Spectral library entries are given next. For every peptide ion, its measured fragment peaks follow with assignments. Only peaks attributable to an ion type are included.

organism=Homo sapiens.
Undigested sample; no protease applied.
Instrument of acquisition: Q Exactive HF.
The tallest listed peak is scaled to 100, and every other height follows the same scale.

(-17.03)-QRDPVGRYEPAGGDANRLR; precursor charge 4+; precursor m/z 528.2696
175.119 | 18 y1
214.133 | 17 int GR
240.141 | 5 a2
268.140 | 9 b2
288.203 | 4 y2
315.196 | 97 y5^2
342.850 | 7 y10^3
383.167 | 60 b3
396.710 | 7 b7^2
398.168 | 4 int PAGGD
429.728 | 5 y8^2
465.247 | 6 y9^2
478.241 | 5 b8^2
505.264 | 6 y10-17^2
511.264 | 11 y14^3
513.776 | 60 y10^2
523.770 | 8 precursor-18^4
524.009 | 8 precursor-17^4
541.318 | 7 y4-17
542.762 | 36 b9^2
544.278 | 4 y15^3
551.298 | 5 a5
569.300 | 4 y11-18^2
576.640 | 100 y16^3
579.283 | 9 b5
608.288 | 11 b17^3
614.984 | 9 y17^3
626.818 | 7 b11^2
627.319 | 8 b11^2 isotope
655.325 | 4 b12^2
659.830 | 10 y12^2
683.830 | 4 b13^2
684.337 | 6 b13^2 isotope
702.348 | 5 int PVGRYE
741.347 | 75 b14^2
741.838 | 51 b14^2 isotope
757.879 | 5 y14-17^2
775.377 | 8 b7-17
841.420 | 6 y8-17
938.443 | 5 b8-17
1067.473 | 6 b9-17
Chance of being right: 99%